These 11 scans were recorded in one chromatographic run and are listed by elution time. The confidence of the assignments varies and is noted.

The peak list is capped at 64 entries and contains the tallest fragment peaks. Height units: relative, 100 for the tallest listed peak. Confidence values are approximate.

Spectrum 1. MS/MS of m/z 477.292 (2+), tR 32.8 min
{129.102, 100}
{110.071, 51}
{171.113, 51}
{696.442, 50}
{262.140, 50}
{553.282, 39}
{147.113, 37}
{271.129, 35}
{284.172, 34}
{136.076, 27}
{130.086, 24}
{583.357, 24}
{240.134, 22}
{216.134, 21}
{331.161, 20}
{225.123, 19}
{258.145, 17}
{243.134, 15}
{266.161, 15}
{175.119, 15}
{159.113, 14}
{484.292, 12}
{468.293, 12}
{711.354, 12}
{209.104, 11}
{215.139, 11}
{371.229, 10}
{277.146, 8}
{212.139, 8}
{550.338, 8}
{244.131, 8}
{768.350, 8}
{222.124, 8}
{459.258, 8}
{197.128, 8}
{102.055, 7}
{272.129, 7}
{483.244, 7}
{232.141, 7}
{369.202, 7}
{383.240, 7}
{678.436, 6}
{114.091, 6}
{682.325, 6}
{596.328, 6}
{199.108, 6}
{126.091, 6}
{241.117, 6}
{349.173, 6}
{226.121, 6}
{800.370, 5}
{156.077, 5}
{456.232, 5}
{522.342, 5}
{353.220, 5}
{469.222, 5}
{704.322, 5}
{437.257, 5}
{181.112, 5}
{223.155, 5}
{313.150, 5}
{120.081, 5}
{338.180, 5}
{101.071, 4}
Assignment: [Acetyl]-SKLVTVHK [0.85]
Intensity explained: 46%; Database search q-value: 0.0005
Explained peaks: 102.055 a1+, 110.071 immonium H, 129.102 y1-H2O+, 130.086 y1-NH3+, 147.113 y1+, 240.134 b2-H2O+, 241.117 b2-NH3+, 258.145 b2+, 266.161 y2-H2O+, 284.172 y2+, 338.180 internal-TVH, 353.220 b3-H2O+, 371.229 b3+, 383.240 y3+, 468.293 precursor-H2O++, 484.292 y4+, 583.357 y5+, 678.436 y6-H2O+, 696.442 y6+

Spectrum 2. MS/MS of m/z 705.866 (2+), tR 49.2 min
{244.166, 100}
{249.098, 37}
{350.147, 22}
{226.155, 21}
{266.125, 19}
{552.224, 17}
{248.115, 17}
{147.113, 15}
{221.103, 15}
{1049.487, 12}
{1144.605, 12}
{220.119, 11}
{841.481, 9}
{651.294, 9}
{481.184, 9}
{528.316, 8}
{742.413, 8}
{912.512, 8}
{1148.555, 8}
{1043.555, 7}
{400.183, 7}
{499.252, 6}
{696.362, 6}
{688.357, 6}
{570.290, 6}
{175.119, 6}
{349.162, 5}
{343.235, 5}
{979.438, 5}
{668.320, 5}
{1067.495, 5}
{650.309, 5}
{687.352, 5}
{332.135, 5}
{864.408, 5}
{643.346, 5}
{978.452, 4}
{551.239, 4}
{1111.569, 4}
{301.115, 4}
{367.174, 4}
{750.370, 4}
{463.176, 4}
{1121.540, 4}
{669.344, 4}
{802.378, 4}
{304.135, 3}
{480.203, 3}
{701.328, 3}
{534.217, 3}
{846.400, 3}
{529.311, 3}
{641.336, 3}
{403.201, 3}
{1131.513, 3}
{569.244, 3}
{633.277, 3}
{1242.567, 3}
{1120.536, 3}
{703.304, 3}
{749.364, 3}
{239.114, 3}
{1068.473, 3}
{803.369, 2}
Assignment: QHTMAVVDGGAVPK isolated at M+1 [0.99]
Intensity explained: 81%; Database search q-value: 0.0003
Explained peaks: 147.113 y1+, 221.103 internal-HT-H2O, 226.155 y2-H2O+, 239.114 internal-HT, 244.166 y2+, 248.115 b2-H2O+, 249.098 b2-NH3+, 266.125 b2+, 301.115 internal-DGGA, 304.135 internal-TMA, 343.235 y3+, 349.162 b3-H2O+, 350.147 b3-NH3+, 367.174 b3+, 403.201 internal-TMAV, 480.203 b4-H2O+, 481.184 b4-NH3+, 528.316 y6+, 551.239 b5-H2O+, 552.224 b5-NH3+, 641.336 y13++, 643.346 y7+, 650.309 b6-H2O+, 651.294 b6-NH3+, 668.320 b6+, 696.362 precursor-H2O++, 742.413 y8+, 750.370 b7-NH3+, 841.481 y9+, 864.408 b8-H2O+, 912.512 y10+, 978.452 b10-H2O+, 979.438 b10-NH3+, 1043.555 y11+, 1049.487 b11-H2O+, 1067.495 b11+, 1144.605 y12+, 1148.555 b12-H2O+

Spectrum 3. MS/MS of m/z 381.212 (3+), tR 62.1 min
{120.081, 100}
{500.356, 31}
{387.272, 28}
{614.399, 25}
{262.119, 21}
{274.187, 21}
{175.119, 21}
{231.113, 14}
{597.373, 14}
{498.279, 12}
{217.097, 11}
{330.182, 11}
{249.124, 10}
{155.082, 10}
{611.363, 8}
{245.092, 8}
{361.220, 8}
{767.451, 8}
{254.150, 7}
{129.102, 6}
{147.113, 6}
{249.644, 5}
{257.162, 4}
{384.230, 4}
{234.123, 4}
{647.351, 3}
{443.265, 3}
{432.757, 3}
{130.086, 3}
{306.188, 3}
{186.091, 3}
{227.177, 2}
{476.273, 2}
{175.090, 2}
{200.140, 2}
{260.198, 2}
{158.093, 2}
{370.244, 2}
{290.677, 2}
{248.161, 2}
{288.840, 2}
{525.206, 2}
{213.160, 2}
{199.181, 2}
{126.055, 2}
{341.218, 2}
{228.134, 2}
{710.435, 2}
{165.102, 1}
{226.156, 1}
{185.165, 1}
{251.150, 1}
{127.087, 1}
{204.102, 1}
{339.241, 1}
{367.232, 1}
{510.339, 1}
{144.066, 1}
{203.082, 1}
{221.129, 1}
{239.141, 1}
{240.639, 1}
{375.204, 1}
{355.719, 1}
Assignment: EFPGVIHSVR isolated at M+1 [0.99]
Intensity explained: 51%; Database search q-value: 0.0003
Explained peaks: 120.081 immonium F, 127.087 internal-PG-CO, 155.082 internal-PG, 158.093 y1-NH3+, 175.119 y1+, 185.165 internal-VI-CO, 213.160 internal-VI, 240.639 y4-H2O++, 249.124 a2+, 249.644 y4++, 251.150 internal-IH, 254.150 internal-PGV, 257.162 y2-NH3+, 274.187 y2+, 288.840 y8+++, 306.188 y5++, 355.719 y6++, 361.220 y3+, 367.232 internal-PGVI, 375.204 precursor-NH3+++, 384.230 y7++, 432.757 y8++, 498.279 y4+, 611.363 y5+, 710.435 y6+, 767.451 y7+

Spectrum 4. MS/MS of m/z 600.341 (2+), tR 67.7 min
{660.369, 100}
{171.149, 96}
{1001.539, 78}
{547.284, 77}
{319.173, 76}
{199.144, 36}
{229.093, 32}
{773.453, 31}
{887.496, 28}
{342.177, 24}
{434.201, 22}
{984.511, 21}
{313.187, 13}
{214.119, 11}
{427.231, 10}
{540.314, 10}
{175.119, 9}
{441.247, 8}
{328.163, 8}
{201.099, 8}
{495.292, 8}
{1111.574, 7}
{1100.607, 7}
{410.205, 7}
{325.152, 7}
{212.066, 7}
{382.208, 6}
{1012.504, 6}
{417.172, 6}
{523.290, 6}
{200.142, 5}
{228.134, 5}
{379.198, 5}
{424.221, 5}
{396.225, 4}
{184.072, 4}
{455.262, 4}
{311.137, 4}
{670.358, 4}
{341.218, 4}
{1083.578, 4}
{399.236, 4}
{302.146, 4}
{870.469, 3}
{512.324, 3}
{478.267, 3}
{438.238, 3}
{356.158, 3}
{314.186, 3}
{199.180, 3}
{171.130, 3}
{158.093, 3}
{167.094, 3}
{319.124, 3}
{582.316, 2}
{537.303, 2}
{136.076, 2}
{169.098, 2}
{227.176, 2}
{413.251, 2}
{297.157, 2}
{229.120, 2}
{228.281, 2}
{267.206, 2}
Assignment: VVNNLIIDGSR [0.99]
Intensity explained: 87%; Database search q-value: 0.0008
Explained peaks: 158.093 y1-NH3+, 171.149 a2+, 175.119 y1+, 199.144 b2+, 199.180 internal-LI-CO, 200.142 internal-NL-CO, 201.099 internal-NN-CO, 214.119 internal-VN, 227.176 internal-LI, 228.134 internal-NL, 229.093 internal-NN, 229.120 internal-ID, 302.146 y3-NH3+, 313.187 b3+, 319.173 y3+, 328.163 internal-VNN, 341.218 internal-NLI, 342.177 internal-NNL, 399.236 a4+, 410.205 b4-NH3+, 417.172 y4-NH3+, 427.231 b4+, 434.201 y4+, 441.247 internal-VNNL, 455.262 internal-NNLI, 523.290 b5-NH3+, 540.314 b5+, 547.284 y5+, 660.369 y6+, 773.453 y7+, 870.469 y8-NH3+, 887.496 y8+, 984.511 y9-NH3+, 1001.539 y9+, 1083.578 y10-NH3+, 1100.607 y10+

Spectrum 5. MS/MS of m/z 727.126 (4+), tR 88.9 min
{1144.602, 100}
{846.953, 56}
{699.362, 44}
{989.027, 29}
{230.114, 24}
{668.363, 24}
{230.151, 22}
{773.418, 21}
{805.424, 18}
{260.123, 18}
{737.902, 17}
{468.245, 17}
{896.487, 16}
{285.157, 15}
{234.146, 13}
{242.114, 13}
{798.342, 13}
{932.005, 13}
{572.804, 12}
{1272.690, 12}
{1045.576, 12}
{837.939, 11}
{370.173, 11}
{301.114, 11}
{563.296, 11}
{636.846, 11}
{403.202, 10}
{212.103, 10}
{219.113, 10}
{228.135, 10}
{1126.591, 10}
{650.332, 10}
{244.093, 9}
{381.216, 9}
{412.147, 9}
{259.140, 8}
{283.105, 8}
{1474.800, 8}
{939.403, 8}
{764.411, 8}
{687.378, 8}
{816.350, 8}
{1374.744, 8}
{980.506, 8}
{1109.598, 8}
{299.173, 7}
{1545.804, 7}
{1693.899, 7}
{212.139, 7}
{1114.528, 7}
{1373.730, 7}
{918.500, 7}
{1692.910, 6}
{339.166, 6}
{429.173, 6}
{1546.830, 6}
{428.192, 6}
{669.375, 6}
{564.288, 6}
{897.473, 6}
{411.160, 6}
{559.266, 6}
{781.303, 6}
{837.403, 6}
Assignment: SATQGN[Deamidated]QQINAVFATTKPEIHSLSFSK [0.65]; or SATQGNQ[Deamidated]QINAVFATTKPEIHSLSFSK [0.15]; or SATQGNQQINAVFATTKPEIHSLSFSK isolated at M+1 [0.15]
Explained peaks, assuming the first: 212.103 internal-TQ-H2O, 212.139 internal-TK-H2O, 219.113 internal-FA, 228.135 internal-IN, 230.114 internal-TQ, 230.151 internal-TK, 234.146 y2+, 242.114 b3-H2O+, 244.093 internal-N[Deamidated]Q, 260.123 b3+, 285.157 internal-NAV, 299.173 internal-INA, 301.114 internal-QGN[Deamidated], 370.173 b4-H2O+, 381.216 y3+, 429.173 internal-QGN[Deamidated]Q, 468.245 y4+, 564.288 y10-NH3++, 572.804 y10++, 636.846 y11++, 668.363 y6+, 687.378 y12++, 737.902 y13++, 764.411 y14-H2O++, 773.418 y14++, 798.342 b8-H2O+, 805.424 y7+, 816.350 b8+, 837.939 y15-H2O++, 846.953 y15++, 896.487 y16++, 918.500 y8+, 932.005 y17++, 980.506 y18-NH3++, 989.027 y18++, 1045.576 y19++, 1109.598 y20++, 1114.528 b11+, 1126.591 y10-H2O+, 1144.602 y10+, 1272.690 y11+, 1373.730 y12+, 1374.744 y12+ M+1, 1474.800 y13+, 1545.804 y14+, 1692.910 y15+, 1693.899 y15+ M+1

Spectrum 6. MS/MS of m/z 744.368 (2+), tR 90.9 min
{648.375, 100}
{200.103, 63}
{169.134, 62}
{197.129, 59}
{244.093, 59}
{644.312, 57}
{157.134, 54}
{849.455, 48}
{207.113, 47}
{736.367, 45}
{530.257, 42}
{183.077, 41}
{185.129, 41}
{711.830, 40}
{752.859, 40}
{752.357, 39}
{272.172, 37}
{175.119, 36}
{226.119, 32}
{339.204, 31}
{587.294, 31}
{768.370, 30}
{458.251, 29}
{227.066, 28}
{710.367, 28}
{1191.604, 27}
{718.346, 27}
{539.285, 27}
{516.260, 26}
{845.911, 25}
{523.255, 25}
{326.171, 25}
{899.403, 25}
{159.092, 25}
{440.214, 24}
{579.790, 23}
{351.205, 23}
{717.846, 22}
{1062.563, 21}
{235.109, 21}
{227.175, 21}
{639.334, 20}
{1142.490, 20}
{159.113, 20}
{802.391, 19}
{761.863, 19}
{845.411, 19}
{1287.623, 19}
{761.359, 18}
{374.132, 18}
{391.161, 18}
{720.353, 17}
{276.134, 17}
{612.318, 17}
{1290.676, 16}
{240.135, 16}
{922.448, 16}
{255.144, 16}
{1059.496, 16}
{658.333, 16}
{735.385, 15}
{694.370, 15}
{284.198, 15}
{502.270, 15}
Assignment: no confident match

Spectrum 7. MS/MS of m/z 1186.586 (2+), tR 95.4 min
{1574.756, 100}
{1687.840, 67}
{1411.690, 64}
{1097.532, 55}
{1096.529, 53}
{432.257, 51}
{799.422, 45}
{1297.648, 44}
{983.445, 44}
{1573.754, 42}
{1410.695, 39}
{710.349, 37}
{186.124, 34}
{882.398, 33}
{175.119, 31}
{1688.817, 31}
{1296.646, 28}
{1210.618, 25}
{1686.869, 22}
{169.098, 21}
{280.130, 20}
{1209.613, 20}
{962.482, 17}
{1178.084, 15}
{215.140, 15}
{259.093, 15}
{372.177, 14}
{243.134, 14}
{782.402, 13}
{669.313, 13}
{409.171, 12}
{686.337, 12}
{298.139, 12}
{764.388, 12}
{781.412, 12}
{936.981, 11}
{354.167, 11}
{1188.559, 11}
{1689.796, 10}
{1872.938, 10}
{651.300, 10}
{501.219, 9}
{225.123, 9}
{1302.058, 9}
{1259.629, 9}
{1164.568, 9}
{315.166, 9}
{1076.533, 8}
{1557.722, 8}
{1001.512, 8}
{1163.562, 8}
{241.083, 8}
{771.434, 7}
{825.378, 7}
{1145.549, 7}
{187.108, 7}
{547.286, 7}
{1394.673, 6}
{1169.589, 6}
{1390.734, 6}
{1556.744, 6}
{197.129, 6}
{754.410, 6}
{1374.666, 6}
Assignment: ELEEK[Carbamidomethyl]LYNSILTGDYDSAVR [0.75]
Explained peaks: 175.119 y1+, 215.140 a2+, 225.123 b2-H2O+, 241.083 internal-EE-H2O, 243.134 b2+, 259.093 internal-EE, 315.166 internal-EK[Carbamidomethyl], 354.167 b3-H2O+, 372.177 b3+, 432.257 y4+, 501.219 b4+, 547.286 y5+, 669.313 b5-NH3+, 686.337 b5+, 710.349 y6+, 781.412 b6-H2O+, 782.402 b6-NH3+, 799.422 b6+, 825.378 y7+, 882.398 y8+, 962.482 b7+, 983.445 y9+, 1076.533 b8+, 1096.529 y10+, 1097.532 y10+ M+1, 1145.549 b9-H2O+, 1163.562 b9+, 1164.568 b9+ M+1, 1178.084 precursor-NH3++, 1209.613 y11+, 1210.618 y11+ M+1, 1259.629 b10-NH3+, 1296.646 y12+, 1297.648 y12+ M+1, 1410.695 y13+, 1411.690 y13+ M+1, 1573.754 y14+

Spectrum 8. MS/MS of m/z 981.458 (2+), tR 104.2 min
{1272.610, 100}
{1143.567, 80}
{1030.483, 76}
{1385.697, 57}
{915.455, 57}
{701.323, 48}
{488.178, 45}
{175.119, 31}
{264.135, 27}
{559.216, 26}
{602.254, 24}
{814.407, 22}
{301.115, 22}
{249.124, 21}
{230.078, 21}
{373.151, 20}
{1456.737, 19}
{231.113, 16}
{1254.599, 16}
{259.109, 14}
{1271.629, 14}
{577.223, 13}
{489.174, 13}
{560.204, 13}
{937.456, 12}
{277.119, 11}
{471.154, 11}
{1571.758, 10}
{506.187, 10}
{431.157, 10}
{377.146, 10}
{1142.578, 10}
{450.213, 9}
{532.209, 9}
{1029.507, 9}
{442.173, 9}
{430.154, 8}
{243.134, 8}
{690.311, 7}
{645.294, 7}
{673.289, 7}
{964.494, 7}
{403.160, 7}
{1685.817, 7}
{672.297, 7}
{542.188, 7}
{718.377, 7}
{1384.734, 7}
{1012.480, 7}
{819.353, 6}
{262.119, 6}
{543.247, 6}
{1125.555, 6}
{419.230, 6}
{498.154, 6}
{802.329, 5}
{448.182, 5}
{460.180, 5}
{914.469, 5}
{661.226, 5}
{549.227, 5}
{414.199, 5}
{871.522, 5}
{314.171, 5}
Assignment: EFNDALELDTIVN[Ammonia-loss]ASGDR [0.70]
Explained peaks: 175.119 y1+, 230.078 internal-ND, 243.134 internal-LE, 249.124 a2+, 259.109 b2-H2O+, 262.119 internal-FN, 277.119 b2+, 301.115 internal-NDA, 314.171 internal-ALE, 373.151 b3-H2O+, 377.146 internal-FND, 414.199 internal-NDAL, 448.182 internal-FNDA, 488.178 b4-H2O+, 506.187 b4+, 559.216 b5-H2O+, 560.204 b5-NH3+, 577.223 b5+, 602.254 y6+, 672.297 b6-H2O+, 673.289 b6-NH3+, 690.311 b6+, 701.323 y7+, 802.329 b7-NH3+, 814.407 y8+, 819.353 b7+, 915.455 y9+, 1012.480 y10-H2O+, 1030.483 y10+, 1125.555 y11-H2O+, 1143.567 y11+, 1254.599 y12-H2O+, 1272.610 y12+, 1385.697 y13+, 1456.737 y14+, 1571.758 y15+

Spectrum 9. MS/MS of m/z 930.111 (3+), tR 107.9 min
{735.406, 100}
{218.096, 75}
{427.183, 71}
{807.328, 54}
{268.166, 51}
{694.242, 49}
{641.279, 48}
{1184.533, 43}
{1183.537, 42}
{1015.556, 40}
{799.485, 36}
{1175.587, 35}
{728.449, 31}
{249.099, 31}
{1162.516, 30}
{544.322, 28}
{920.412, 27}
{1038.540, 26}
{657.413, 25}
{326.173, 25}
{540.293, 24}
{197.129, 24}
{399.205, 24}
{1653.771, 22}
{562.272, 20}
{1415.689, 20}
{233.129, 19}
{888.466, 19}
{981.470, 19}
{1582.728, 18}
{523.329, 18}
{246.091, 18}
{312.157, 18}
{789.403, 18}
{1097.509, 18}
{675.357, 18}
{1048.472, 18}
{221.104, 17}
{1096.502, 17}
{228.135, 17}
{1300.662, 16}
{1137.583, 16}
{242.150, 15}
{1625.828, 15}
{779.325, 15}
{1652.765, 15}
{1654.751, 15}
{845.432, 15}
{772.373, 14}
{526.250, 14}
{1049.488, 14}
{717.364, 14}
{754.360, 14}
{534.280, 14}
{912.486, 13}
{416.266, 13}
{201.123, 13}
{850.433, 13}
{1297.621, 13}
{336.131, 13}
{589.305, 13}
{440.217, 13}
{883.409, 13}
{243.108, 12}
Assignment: NMPGLMYLNVAGNNLSDMDPDTFKK isolated at M+3 [0.85]
Intensity explained: 25%; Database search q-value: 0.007
Explained peaks: 218.096 a2+, 246.091 b2+, 523.329 y4+, 735.406 y6+, 850.433 y7+, 981.470 y8+, 1096.502 y9+, 1097.509 y9+ M+1, 1183.537 y10+, 1184.533 y10+ M+1, 1652.765 y15+, 1653.771 y15+ M+1

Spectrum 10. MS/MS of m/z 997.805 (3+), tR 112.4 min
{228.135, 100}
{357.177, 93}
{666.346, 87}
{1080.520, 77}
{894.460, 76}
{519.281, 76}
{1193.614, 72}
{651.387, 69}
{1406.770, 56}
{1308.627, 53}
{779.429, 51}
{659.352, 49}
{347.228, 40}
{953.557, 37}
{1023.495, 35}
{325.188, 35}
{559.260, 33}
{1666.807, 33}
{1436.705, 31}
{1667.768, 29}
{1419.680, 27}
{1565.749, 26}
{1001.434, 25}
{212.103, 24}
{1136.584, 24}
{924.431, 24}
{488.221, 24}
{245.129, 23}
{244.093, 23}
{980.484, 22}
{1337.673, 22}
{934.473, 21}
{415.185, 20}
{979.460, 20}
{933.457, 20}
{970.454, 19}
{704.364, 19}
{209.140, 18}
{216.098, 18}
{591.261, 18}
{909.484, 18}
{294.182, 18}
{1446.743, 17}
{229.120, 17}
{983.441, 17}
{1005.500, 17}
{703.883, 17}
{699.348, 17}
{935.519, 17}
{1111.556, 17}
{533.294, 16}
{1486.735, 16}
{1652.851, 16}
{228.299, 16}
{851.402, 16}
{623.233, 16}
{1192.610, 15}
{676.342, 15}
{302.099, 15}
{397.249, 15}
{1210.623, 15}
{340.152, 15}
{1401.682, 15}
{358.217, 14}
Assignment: NIEMASGPNSPVQTEQD[Carbamidomethyl]IEDIFGDSLK [0.50]; or NIEMASGPNSPVQTEQDIE[Carbamidomethyl]DIFGDSLK [0.25]
The site of the modification is ambiguous.
Explained peaks, assuming the first: 212.103 internal-PN, 216.098 internal-ASG, 228.135 b2+, 229.120 internal-DI, 325.188 internal-PVQ, 340.152 b3-NH3+, 347.228 y3+, 357.177 b3+, 415.185 internal-D[Carbamidomethyl]IE, 488.221 b4+, 519.281 y5+, 559.260 b5+, 666.346 y6+, 779.429 y7+, 894.460 y8+, 983.441 b10-H2O+, 1001.434 b10+, 1005.500 y9-H2O+, 1023.495 y9+, 1136.584 y10+, 1308.627 y11+, 1419.680 y12-NH3+, 1436.705 y12+, 1565.749 y13+, 1666.807 y14+

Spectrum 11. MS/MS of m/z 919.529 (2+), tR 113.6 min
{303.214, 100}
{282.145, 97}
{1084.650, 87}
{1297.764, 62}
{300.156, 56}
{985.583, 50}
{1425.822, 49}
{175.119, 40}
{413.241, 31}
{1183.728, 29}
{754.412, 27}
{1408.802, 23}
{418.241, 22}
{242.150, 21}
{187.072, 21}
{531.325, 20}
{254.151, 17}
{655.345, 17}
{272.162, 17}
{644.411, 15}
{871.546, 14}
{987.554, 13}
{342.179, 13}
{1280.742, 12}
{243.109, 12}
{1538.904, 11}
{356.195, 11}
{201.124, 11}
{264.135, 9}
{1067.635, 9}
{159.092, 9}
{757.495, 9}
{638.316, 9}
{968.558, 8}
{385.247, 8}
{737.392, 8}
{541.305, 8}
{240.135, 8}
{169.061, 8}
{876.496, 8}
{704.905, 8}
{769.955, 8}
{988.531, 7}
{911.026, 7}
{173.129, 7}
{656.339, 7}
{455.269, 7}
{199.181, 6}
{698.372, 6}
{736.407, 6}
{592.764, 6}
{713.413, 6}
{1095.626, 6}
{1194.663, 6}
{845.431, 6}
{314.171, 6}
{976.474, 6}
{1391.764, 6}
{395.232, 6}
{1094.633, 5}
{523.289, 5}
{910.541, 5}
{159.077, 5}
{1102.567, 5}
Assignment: [Acetyl]-GSIIQNVVNNLIIDKR [0.40]
Explained peaks: 159.077 a2+, 169.061 b2-H2O+, 173.129 internal-SI-CO, 175.119 y1+, 187.072 b2+, 201.124 internal-SI, 242.150 internal-IQ, 243.109 internal-QN, 272.162 a3+, 282.145 b3-H2O+, 300.156 b3+, 303.214 y2+, 342.179 internal-QNV, 356.195 internal-IQN, 385.247 a4+, 395.232 b4-H2O+, 413.241 b4+, 418.241 y3+, 523.289 b5-H2O+, 531.325 y4+, 638.316 b6-NH3+, 644.411 y5+, 655.345 b6+, 704.905 y12-NH3++, 713.413 y12++, 736.407 b7-H2O+, 754.412 b7+, 757.495 y6+, 769.955 y13++, 871.546 y7+, 911.026 precursor-NH3++, 968.558 y8-NH3+, 985.583 y8+, 1084.650 y9+, 1183.728 y10+, 1280.742 y11-NH3+, 1297.764 y11+, 1408.802 y12-NH3+, 1425.822 y12+, 1538.904 y13+

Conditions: Species of origin: Bombyx mori. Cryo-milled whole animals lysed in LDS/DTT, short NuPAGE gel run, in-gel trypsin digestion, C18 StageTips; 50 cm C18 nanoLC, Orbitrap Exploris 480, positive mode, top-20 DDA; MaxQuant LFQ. Sample details: material: whole animal; time: egg, freshly laid (white); stage: egg. The proteins underwent trypsin digestion. The fragmentation method was HCD, and the measurements were made on Orbitrap Exploris 480.